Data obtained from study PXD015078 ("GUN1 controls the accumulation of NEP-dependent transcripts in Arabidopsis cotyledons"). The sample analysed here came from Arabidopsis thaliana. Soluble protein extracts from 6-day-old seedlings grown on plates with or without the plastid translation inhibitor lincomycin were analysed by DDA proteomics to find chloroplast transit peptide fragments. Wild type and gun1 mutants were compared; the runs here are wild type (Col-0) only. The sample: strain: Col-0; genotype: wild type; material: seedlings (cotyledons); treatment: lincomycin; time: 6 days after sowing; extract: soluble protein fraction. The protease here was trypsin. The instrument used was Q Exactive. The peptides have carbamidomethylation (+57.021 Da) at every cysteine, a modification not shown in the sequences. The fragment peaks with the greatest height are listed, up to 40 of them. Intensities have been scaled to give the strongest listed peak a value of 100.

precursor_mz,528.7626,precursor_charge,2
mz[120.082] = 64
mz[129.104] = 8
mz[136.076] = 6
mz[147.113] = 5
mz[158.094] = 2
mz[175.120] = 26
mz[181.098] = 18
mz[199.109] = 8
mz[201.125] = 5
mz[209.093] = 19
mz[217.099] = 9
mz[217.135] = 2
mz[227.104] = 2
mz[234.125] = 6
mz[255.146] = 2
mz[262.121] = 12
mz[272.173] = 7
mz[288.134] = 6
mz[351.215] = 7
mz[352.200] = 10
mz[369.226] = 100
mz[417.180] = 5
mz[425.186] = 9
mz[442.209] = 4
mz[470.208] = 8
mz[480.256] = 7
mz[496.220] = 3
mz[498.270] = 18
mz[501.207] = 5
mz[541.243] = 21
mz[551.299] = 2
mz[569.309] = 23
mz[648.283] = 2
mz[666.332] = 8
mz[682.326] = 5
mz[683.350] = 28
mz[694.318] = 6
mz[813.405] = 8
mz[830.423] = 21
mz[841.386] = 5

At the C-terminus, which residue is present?
Residue: arginine (R).

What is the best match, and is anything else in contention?
EPFNAEPPR, 99%

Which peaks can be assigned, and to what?
120.082 -> immonium F; 158.094 -> y(1)-NH3; 175.120 -> y(1); 199.109 -> a(2); 209.093 -> b(2)-H2O; 227.104 -> b(2); 234.125 -> int. FN-CO; 255.146 -> y(2)-NH3; 262.121 -> int. FN; 272.173 -> y(2); 351.215 -> y(3)-H2O; 352.200 -> y(3)-NH3; 369.226 -> y(3); 470.208 -> b(4)-H2O; 480.256 -> y(4)-H2O; 498.270 -> y(4); 541.243 -> b(5)-H2O; 551.299 -> y(5)-H2O; 569.309 -> y(5); 683.350 -> y(6); 830.423 -> y(7)

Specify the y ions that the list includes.
y1, y2, y3, y4, y5, y6 and y7.